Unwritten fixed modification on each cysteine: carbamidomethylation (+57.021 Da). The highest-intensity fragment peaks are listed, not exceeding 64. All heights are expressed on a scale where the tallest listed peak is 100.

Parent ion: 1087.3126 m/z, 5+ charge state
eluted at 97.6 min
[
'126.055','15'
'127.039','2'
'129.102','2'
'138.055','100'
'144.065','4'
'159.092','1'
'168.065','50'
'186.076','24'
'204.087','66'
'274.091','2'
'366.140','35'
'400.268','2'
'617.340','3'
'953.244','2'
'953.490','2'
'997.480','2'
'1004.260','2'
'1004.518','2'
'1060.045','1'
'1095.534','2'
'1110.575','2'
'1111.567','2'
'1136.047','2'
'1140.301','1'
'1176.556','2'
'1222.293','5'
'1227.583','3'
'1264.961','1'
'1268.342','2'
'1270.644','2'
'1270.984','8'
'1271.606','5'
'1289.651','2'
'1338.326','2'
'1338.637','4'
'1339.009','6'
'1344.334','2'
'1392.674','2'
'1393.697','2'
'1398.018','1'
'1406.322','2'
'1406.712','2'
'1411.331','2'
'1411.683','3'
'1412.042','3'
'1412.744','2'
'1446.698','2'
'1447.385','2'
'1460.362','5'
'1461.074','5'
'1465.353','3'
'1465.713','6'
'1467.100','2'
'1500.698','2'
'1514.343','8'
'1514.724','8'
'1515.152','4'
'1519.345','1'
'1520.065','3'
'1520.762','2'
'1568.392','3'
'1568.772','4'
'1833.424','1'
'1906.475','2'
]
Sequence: none found
Observed mass: 5431.527 Da

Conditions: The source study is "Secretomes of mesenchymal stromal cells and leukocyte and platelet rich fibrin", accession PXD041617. Species of origin: Homo sapiens. Recorded for this sample: material: L-PRF conditioned medium; extract: conditioned medium, 3 kDa ultrafiltration. Digestion enzyme: trypsin. Fragmentation was carried out by HCD, with LTQ Orbitrap Elite as the instrument.